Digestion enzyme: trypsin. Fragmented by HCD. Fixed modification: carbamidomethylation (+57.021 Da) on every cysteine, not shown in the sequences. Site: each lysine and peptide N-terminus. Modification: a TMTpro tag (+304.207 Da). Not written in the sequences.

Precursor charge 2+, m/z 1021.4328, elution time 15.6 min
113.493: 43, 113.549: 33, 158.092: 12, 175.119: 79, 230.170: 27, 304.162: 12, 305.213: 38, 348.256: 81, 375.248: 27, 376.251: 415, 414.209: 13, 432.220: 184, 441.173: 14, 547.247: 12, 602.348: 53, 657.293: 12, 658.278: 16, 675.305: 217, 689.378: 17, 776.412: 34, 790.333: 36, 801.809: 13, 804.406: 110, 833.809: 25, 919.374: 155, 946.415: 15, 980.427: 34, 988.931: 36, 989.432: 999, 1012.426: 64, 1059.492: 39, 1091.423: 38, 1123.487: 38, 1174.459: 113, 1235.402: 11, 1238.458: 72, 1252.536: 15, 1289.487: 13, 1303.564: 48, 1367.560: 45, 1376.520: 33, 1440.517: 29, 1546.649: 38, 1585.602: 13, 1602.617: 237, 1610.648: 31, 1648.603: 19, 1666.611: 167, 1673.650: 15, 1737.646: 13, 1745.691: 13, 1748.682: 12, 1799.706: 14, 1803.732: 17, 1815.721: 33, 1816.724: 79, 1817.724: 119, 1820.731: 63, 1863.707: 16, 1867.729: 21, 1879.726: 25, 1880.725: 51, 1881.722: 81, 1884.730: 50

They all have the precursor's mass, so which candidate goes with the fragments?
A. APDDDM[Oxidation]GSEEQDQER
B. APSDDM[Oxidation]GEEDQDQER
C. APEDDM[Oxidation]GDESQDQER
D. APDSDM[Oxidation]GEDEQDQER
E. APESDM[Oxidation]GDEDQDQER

E, sequence APESDM[Oxidation]GDEDQDQER. The b and y ions that match come to 11 for A, 15 for B, 13 for C, 13 for D and 21 for E.

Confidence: 99%
Labelled peaks:
y1-NH3 158.092
y1 175.119
y2 304.162
whole tag 305.213
a1 348.256
b1 376.251
y3-H2O 414.209
y3 432.220
y4 547.247
b3 602.348
y5-H2O 657.293
y5-NH3 658.278
y5 675.305
b4 689.378
a5 776.412
y6 790.333
y14-CH4SO^2 801.809
b5 804.406
y14^2 833.809
y7 919.374
prec-CH4SO^2 989.432
prec-H2O^2 1012.426
b8-CH4SO 1059.492
y9 1091.423
b8 1123.487
y10-CH4SO 1174.459
y10 1238.458
b9 1252.536
y11-CH4SO 1289.487
b10-CH4SO 1303.564
b10 1367.560
y12-CH4SO 1376.520
y12 1440.517
b12-CH4SO 1546.649
y14-CH4SO 1602.617
b12 1610.648
y14-H2O 1648.603
y14 1666.611
b14 1867.729